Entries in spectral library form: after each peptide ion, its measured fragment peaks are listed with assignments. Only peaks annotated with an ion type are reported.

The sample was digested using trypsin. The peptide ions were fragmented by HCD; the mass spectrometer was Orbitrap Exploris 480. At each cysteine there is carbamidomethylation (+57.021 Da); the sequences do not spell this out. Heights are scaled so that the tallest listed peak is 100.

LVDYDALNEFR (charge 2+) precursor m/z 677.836
120.081;4 = Imm-F
136.076;7 = Imm-Y
158.092;1 = y1-NH3
175.119;9 = y1
185.165;89 = a2
187.108;1 = int. VD-CO
213.160;25 = b2
215.103;3 = int. VD
244.093;1 = int. NE
251.103;11 = int. DY-CO
279.098;5 = int. DY
300.156;2 = int. DAL
305.162;2 = y2-NH3
322.187;15 = y2
328.187;21 = b3
350.134;2 = int. YDA
394.124;7 = int. DYD
451.230;4 = y3
465.162;5 = int. DYDA
493.192;1 = int. VDYD
548.247;3 = y4-NH3
565.272;15 = y4
661.331;1 = y5-NH3
732.368;1 = y6-NH3
749.393;45 = y6
847.397;2 = y7-NH3
864.420;37 = y7
1010.457;1 = y8-NH3
1027.484;31 = y8
1124.502;3 = y9-H2O
1125.489;6 = y9-NH3
1142.510;100 = y9
1241.579;9 = y10
Confidence in the match: firm

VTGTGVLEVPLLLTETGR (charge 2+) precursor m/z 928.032
159.077;2 = int. TG
173.128;4 = a2
175.119;4 = y1
201.123;7 = b2
211.144;2 = int. PL
240.135;4 = b3-H2O
243.134;4 = int. LE
258.145;4 = b3
315.167;4 = int. GTGV
317.146;3 = int. TGTG
333.189;4 = y3
342.203;3 = int. VLE
359.193;2 = b4
388.219;6 = a5
398.204;11 = b5-H2O
416.214;13 = b5
462.231;2 = y4
487.288;7 = a6
497.272;8 = b6-H2O
515.283;6 = b6
563.278;7 = y5
610.356;4 = b7-H2O
628.368;3 = b7
676.362;7 = y6
739.398;8 = b8-H2O
757.408;5 = b8
789.447;4 = y7
838.467;3 = b9-H2O
856.478;2 = b9
902.534;2 = y8
982.564;2 = y9-NH3
999.583;100 = y9
1098.652;28 = y10
1209.681;3 = y11-H2O
1227.694;35 = y11
1340.778;43 = y12
1439.850;5 = y13
1496.868;9 = y14
1654.937;2 = y16
Confidence in the match: firm

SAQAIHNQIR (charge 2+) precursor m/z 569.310
110.071;30 = Imm-H
131.081;27 = a2
159.076;19 = b2
172.108;4 = int. AQ-CO
175.119;17 = y1
200.103;13 = int. AQ
223.156;7 = int. IH-CO
251.150;10 = int. IH
271.141;4 = int. AQA
287.135;29 = b3
288.203;5 = y2
334.185;23 = y5(2+)
341.146;4 = b4-NH3
358.172;38 = b4
390.727;8 = y6(2+)
416.261;6 = y3
426.246;8 = y7(2+)
471.257;3 = b5
473.251;4 = b9-H2O(2+)
481.763;29 = y8-NH3(2+)
490.275;6 = y8(2+)
513.279;4 = y4-NH3
525.794;8 = y9(2+)
530.304;38 = y4
560.798;5 = precursor-NH3(2+)
608.316;3 = b6
650.336;8 = y5-NH3
667.363;100 = y5
780.447;48 = y6
834.461;3 = y7-NH3
851.485;55 = y7
962.516;8 = y8-NH3
979.543;14 = y8
Confidence in the match: firm